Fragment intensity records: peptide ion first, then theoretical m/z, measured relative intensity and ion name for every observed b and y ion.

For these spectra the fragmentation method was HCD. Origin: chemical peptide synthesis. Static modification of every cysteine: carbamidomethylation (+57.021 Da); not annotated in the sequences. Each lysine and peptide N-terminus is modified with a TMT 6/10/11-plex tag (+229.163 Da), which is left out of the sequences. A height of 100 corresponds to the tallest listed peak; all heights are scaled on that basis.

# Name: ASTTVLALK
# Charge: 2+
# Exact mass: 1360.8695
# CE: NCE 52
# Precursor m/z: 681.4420
(301.207 90)[b1] (376.276 48)[y1]
(388.239 64)[b2] (489.287 68)[b3]
(489.360 17)[y2] (560.397 12)[y3]
(590.335 100)[b4] (673.481 6)[y4]
(689.403 37)[b5] (802.487 14)[b6]
(873.524 2)[b7]

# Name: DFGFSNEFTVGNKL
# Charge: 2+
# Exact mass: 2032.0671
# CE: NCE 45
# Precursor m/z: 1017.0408
(345.197 100)[b1] (489.360 12)[y2]
(492.266 24)[b2] (549.287 37)[b3]
(603.403 5)[y3] (660.424 17)[y4]
(669.367 11)[y10 2+] (696.355 16)[b4]
(759.493 5)[y5] (783.387 9)[b5]
(860.540 2)[y6] (897.430 11)[b6]
(1026.473 11)[b7] (1173.541 4)[b8]
(1274.589 1)[b9]

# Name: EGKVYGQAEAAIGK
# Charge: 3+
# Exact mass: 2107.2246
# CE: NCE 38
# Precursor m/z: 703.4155
(359.213 16)[b1] (376.276 32)[y1]
(387.250 12)[b3 2+] (433.297 98)[y2]
(436.784 21)[b4 2+] (518.316 27)[b5 2+]
(546.381 41)[y3] (546.826 24)[b6 2+]
(610.856 72)[b7 2+] (617.418 42)[y4]
(646.374 38)[b8 2+] (688.456 41)[y5]
(710.895 100)[b9 2+] (746.414 71)[b10 2+]
(773.492 6)[b3] (781.933 55)[b11 2+]
(817.498 19)[y6] (838.475 13)[b12 2+]
(866.985 5)[b13 2+] (872.561 8)[b4]
(875.517 11)[y13 2+] (888.535 19)[y7]
(1073.615 14)[y9] (1092.645 5)[b6]
(1220.704 5)[b7] (1236.679 6)[y10]

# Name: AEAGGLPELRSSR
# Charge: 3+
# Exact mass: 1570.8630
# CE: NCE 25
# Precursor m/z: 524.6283
(309.688 100)[y5 2+] (422.735 14)[y7 2+]
(571.817 14)[y11 2+] (615.330 29)[b5]
(699.383 14)[b12 2+] (728.414 29)[b6]
(954.509 29)[b8]

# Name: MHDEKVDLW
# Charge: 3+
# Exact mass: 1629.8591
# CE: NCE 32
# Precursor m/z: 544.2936
(205.097 13)[y1] (249.638 4)[b2 2+]
(307.152 9)[b3 2+] (318.181 6)[y2]
(361.211 6)[b1] (371.673 11)[b4 2+]
(498.270 5)[b2] (550.302 17)[b5 2+]
(599.836 10)[b6 2+] (613.297 5)[b3]
(657.350 100)[b7 2+] (713.892 19)[b8 2+]
(742.339 2)[b4] (889.534 2)[y5]
(1018.577 2)[y6] (1133.604 1)[y7]

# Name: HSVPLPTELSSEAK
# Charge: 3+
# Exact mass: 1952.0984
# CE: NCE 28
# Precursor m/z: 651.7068
(277.168 5)[b3 2+] (325.695 10)[b4 2+]
(332.197 2)[y4 2+] (367.229 5)[b1]
(375.713 2)[y5 2+] (376.276 49)[y1]
(382.237 17)[b5 2+] (430.763 15)[b6 2+]
(432.255 2)[y6 2+] (447.313 85)[y2]
(454.261 9)[b2] (481.287 13)[b7 2+]
(545.808 85)[b8 2+] (553.330 78)[b3]
(576.355 42)[y3] (595.827 25)[y9 2+]
(602.350 28)[b9 2+] (645.866 14)[b10 2+]
(650.382 4)[b4] (652.369 14)[y10 2+]
(663.387 62)[y4] (700.895 3)[y11 2+]
(750.419 77)[y5] (753.904 3)[b12 2+]
(763.466 100)[b5] (789.422 1)[b13 2+]
(863.504 15)[y6] (961.567 3)[b7]
(992.546 5)[y7] (1090.609 9)[b8]
(1093.594 3)[y8] (1190.647 5)[y9]
(1203.693 3)[b9]